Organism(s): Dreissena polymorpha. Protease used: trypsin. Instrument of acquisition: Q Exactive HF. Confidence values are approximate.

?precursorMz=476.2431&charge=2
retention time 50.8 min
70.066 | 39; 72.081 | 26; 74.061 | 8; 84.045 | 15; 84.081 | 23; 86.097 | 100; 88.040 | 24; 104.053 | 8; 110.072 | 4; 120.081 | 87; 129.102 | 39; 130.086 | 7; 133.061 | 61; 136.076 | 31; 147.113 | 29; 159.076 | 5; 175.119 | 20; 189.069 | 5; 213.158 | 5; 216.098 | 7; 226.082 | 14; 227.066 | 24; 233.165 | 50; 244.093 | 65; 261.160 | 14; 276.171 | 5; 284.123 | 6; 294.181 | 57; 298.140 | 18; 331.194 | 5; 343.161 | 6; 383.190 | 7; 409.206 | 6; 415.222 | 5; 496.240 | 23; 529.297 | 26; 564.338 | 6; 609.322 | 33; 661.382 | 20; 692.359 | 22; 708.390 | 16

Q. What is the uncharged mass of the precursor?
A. The neutral mass is 950.472 Da, from (m/z − 1.00728) × 2.

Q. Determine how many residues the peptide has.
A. A total of 8 residues.

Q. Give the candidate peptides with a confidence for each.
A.
#1 DQVLSDFK: 99%

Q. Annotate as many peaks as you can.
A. immonium V = 72.081, immonium Q-NH3 = 84.045, immonium K-NH3 = 84.081, immonium L/I = 86.097, a1 = 88.040, immonium F = 120.081, y1-H2O = 129.102, y1-NH3 = 130.086, y1 = 147.113, internal VL = 213.158, a2 = 216.098, b2-H2O = 226.082, b2-NH3 = 227.066, b2 = 244.093, y2-H2O = 276.171, y2 = 294.181, b3 = 343.161, y3 = 409.206, y4 = 496.240, y5 = 609.322, y6 = 708.390